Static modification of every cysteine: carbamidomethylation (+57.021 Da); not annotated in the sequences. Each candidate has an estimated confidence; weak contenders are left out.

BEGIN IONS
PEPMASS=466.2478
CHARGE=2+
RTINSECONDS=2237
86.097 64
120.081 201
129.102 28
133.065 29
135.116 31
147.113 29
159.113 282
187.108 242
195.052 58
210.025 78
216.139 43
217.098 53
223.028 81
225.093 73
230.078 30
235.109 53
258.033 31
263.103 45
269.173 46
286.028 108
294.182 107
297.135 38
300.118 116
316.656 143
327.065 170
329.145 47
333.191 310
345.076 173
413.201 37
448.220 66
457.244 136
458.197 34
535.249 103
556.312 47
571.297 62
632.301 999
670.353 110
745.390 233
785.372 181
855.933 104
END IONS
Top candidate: SVLPSDWK
Probability: 0.99
Lower-ranked matches: none
PTMs: none
Chemical formula: C43H66N10O13
Matched intensity: 62%
Stretches of unproven order: S1-V2
What each peak is: 632.301 y(5) | 333.191 y(2) | 159.113 a(2) | 187.108 b(2) | 745.390 y(6) | 785.372 b(7) | 316.656 y(5)^2+ | 457.244 precursor-H2O^2+ | 300.118 internal PSD | 535.249 y(4) | 448.220 y(3) | 86.097 Imm-L/I | 413.201 internal LPSD | 147.113 y(1) | 129.102 y(1)-H2O

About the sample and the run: Digested with trypsin. For these measurements the instrument was Q Exactive.